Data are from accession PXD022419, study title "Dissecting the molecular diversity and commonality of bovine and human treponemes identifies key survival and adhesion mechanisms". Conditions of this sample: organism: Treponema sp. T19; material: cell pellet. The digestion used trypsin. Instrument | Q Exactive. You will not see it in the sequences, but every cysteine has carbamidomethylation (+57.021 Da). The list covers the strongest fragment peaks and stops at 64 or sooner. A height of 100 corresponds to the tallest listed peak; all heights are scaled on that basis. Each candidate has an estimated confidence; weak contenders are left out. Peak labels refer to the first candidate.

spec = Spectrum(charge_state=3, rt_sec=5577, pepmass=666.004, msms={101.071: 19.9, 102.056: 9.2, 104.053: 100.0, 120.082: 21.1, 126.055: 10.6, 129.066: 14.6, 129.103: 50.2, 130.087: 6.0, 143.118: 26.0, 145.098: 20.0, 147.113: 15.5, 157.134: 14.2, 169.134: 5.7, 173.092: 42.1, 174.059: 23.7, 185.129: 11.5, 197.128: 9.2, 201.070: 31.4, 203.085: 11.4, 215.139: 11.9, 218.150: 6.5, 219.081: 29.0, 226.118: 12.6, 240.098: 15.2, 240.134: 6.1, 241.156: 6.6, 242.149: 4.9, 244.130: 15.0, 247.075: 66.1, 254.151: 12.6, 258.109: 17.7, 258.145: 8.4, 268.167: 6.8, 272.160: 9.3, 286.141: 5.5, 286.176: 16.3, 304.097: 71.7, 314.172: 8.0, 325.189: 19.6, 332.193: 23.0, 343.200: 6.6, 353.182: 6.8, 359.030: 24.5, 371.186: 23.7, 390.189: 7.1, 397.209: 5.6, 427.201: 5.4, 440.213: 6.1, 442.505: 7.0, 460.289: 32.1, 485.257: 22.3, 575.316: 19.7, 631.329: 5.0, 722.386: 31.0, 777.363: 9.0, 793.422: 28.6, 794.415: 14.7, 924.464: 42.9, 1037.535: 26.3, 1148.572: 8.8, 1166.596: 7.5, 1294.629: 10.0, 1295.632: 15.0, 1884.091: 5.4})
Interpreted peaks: {"imm. Q": 101.071, "imm. E": 102.056, "imm. M": 104.053, "imm. F": 120.082, "y1-H2O": 129.103, "y1-NH3": 130.087, "int TA-CO": 145.098, "y1": 147.113, "int AL-CO": 157.134, "int TA": 173.092, "int AL": 185.129, "int IT-H2O": 197.128, "int MA": 203.085, "int IT": 215.139, "y2": 218.150, "a2": 219.081, "int EQ-H2O": 240.098, "int QI": 242.149, "int DK": 244.130, "b2": 247.075, "int GIT-H2O": 254.151, "int EQ": 258.109, "int ITA-H2O": 268.167, "int GIT": 272.160, "int DGI": 286.141, "int ITA": 286.176, "b3": 304.097, "int ALE": 314.172, "y3": 332.193, "int GITA": 343.200, "y6-NH3^2": 353.182, "y4": 460.289, "y5": 575.316, "y6": 722.386, "y7": 793.422, "y8": 924.464, "y10-NH3": 1148.572}
Ranking:
1. MDGITALEQIMAFDKNAK | 0.99
Modified residues: none
Chemical formula: C86H142N22O28S2
Calculated monoisotopic mass: 1994.9805 Da
Cleavages seen: 10 of 17
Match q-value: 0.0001
Precursor neutral mass: 1994.990 Da